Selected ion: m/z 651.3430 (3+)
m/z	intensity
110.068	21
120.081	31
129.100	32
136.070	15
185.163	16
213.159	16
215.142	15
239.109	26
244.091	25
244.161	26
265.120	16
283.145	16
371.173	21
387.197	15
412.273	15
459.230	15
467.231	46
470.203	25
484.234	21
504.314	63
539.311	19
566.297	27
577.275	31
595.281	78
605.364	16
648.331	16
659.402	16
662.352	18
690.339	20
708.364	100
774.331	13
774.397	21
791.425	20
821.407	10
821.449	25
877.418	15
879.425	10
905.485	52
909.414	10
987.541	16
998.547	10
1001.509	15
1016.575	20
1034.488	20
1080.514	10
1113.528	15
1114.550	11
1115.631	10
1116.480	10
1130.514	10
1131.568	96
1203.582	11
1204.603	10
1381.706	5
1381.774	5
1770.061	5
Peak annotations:
504.31 → y4
605.36 → y5 +T
791.43 → y7 +GE
905.49 → y8 +N
1131.57 → y10 +PE
566.30 → y10²⁺
239.11 → b2 +HT
467.23 → b4 +EV
595.28 → b5 +Q
708.36 → b6 +I
821.45 → b7 +I
774.40 → y7-NH3
1114.55 → y10-NH3
577.28 → b5-H2O
821.41 → b15-NH3²⁺
244.09 → int EN
110.07 → Imm-H
120.08 → Imm-F
Proposed peptide: HTEVQIIPENGETPLFK (confidence 99%)
PTMs: none
Calculated mass: 1951.0051 Da
Error: +1.1 ppm
Cleavages seen: 9 of 16
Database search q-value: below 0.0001
Stretches of unproven order: H1-T2, E3-V4, P8-E9, G11-E12, P14-K17

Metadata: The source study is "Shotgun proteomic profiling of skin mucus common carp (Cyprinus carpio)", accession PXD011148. The analysed material came from Cyprinus carpio. Sample details: material: skin mucus; treatment: Ichthyophthirius multifiliis exposure by cohabitation; time: 1 day post-exposure; group: exposed 1 day. Proteolysis: trypsin. The spectra were recorded on TripleTOF 5600.